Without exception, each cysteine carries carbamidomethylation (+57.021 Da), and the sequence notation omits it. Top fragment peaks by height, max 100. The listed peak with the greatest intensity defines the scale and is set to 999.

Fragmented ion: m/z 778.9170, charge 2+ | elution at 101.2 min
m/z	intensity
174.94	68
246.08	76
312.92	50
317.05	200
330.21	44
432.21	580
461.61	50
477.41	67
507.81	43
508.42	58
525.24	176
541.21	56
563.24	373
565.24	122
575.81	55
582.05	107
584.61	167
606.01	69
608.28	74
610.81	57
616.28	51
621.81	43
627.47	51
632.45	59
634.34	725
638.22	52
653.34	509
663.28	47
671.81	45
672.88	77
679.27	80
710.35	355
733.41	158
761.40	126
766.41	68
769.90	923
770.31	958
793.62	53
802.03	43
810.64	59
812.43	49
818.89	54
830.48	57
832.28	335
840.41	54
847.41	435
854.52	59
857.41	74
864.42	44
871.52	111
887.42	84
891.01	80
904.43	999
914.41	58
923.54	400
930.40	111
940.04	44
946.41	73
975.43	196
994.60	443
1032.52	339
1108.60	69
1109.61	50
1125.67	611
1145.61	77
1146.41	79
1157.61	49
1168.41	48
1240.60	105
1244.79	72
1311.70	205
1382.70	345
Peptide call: NVVVLGAGNVAMDAAR
Estimated probability: 99%
PTMs: none
Elemental formula: C65H113N21O21S
Theoretical neutral mass: 1555.8141 Da
Precursor error: +3.5 ppm
Explained intensity: 69%
Bond coverage: 13 of 15
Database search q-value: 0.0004
Species: Desulfococcus multivorans
Order not shown by the fragments: N1-V3
Peak assignments:
mz,ion
246.08,y2
317.05,y3
432.21,y4
525.24,b5
563.24,y5
565.24,b6-NH3
616.28,y6-H2O
634.34,y6
653.34,b7
710.35,b8
733.41,y7
770.31,prec-H2O^2
830.48,y8-NH3
847.41,y8
887.42,y9-NH3
904.43,y9
923.54,b10
975.43,y10
994.60,b11
1032.52,y11
1108.60,b12-NH3
1109.61,b12-NH3 iso1
1125.67,b12
1145.61,y12
1240.60,b13
1244.79,y13
1311.70,b14
1382.70,b15

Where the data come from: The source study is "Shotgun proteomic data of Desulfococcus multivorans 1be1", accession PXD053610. The sample derives from Desulfococcus multivorans DSM 2059. Protein digestion was performed with trypsin. Instrument used: Bruker Daltonics amaZon series. Fragment m/z values are accurate only to about 0.5.